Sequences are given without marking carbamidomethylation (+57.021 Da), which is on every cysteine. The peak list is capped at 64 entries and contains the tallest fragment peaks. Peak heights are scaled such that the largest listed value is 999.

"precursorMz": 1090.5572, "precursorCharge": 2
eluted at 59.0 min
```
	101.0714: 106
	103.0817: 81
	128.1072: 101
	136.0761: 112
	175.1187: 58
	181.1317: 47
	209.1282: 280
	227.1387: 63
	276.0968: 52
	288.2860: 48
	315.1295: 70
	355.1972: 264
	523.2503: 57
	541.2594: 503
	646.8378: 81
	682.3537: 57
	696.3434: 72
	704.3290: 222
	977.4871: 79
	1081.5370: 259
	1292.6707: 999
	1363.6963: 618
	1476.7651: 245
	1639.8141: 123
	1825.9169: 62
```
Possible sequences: {"[Acetyl]-LAQGEYIAPEKIENIYMR": "about even, 40%", "something else": "about even, 60%"}
Annotation: 101.0714 = imm. Q; 128.1072 = a1; 136.0761 = imm. Y; 175.1187 = y1; 209.1282 = b2-H2O; 227.1387 = b2; 315.1295 = int(QGE); 355.1972 = b3; 523.2503 = b5-H2O; 541.2594 = b5; 646.8378 = y10^2; 682.3537 = y11^2; 696.3434 = y5; 704.3290 = b6; 977.4871 = y16^2; 1081.5370 = p-H2O^2; 1292.6707 = y10; 1363.6963 = y11; 1476.7651 = y12; 1825.9169 = y15

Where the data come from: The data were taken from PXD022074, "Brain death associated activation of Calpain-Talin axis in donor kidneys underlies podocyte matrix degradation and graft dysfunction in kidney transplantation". The sample was prepared from Homo sapiens. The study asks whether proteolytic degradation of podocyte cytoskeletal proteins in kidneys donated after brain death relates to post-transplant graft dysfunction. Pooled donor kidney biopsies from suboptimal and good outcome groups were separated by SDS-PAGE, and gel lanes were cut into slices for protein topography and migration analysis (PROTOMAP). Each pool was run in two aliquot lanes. Sample details: run type: fraction series; material: kidney cortex biopsy, pooled; fraction: gel slice 10. The digesting enzyme was trypsin. MS/MS acquired on Q Exactive HF.